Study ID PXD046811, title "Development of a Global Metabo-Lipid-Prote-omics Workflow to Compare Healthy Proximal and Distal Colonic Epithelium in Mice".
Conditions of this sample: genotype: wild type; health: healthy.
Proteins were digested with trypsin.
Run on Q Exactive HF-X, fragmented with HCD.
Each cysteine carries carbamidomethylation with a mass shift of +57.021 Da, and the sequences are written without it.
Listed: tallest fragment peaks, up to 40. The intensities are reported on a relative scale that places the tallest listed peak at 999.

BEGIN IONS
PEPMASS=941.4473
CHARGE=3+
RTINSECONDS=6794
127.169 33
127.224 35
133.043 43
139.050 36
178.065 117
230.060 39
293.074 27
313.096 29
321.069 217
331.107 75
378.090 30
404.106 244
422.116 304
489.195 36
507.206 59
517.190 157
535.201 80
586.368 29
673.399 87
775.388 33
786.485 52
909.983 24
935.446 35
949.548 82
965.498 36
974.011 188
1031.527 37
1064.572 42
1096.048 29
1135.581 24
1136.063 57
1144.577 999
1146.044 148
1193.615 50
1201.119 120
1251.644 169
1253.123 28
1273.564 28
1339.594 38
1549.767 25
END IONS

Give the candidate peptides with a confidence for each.
CCTLPEDQRLPCVEDYLSAILNR - 99%

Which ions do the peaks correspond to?
a1 133.043 | a2 293.074 | b2 321.069 | b3-H2O 404.106 | b3 422.116 | a4 507.206 | b4-H2O 517.190 | b4 535.201 | y5 586.368 | y6 673.399 | y13 2+ 775.388 | y7 786.485 | y15 2+ 909.983 | precursor-H2O 3+ 935.446 | y8 949.548 | y16-NH3 2+ 965.498 | y16 2+ 974.011 | y17 2+ 1031.527 | y9 1064.572 | y18 2+ 1096.048 | y19-NH3 2+ 1136.063 | y19 2+ 1144.577 | y10 1193.615 | y20 2+ 1201.119 | y21 2+ 1251.644 | b10 1273.564 | y13 1549.767

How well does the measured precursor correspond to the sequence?
The calculated m/z equals 941.4472; accordingly, the error equals +0.1 ppm.

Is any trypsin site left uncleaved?
Yes, 1; the enzyme did not cut after R9.